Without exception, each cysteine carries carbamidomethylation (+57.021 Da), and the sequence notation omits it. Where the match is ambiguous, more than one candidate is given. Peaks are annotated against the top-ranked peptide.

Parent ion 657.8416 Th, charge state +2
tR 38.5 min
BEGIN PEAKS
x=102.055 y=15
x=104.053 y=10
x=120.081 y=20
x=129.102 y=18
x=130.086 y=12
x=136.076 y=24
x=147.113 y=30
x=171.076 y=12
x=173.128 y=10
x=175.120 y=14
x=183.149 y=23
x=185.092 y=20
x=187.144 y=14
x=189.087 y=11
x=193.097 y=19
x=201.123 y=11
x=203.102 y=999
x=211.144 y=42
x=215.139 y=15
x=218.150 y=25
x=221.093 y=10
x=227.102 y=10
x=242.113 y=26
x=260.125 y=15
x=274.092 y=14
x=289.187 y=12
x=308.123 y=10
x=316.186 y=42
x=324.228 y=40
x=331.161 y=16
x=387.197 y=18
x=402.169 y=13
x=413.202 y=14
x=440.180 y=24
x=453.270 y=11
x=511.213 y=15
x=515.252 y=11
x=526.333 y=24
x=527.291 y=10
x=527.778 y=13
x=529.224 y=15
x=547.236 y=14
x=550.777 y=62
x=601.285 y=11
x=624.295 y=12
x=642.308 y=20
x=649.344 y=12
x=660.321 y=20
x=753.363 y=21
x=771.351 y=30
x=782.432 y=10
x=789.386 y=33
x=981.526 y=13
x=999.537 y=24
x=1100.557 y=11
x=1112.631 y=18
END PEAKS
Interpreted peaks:
y2+	203.102
y3+	316.186
b2+	189.087
b3+	260.125
b4+	331.161
b6+	547.236
b7+	660.321
y2-H2O+	185.092
b2-H2O+	171.076
b3-H2O+	242.113
b6-H2O+	529.224
b7-H2O+	642.308
b8-H2O+	771.351
int(PL-CO)	183.149
int(PL)	211.144
int(EP)	227.102
int(PLL)	324.228
int(LEPL)	453.270
imm E	102.055
Peptide call: STAASELEPLLPS
ID confidence: 99%
Elemental formula: C57H95N13O22; Monoisotopic mass: 1313.6715 Da; Error: -2.1 ppm; Backbone bonds with an ion: 7 of 12; Protein match: Lysosomal amino acid transporter 1 homolog (SLC66A1, Q6ZP29); Organism: Homo sapiens; Residues whose order the peaks leave open: S1-T2, S5-E6, E8-L10, P12-S13

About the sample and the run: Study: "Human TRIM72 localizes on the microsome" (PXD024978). Organism: Homo sapiens. Conditions of this sample: strain: HEK293T; material: TRIM72-bound microvesicle fraction (size exclusion chromatography); genotype: overexpression of 2xStrep-tagged human TRIM72; time: 48 h after transfection; extract: streptactin affinity purification and size exclusion fraction, FASP digest. The protein sample was treated with trypsin for digestion. Mass spectrometer: Q Exactive. Fragmentation method: HCD.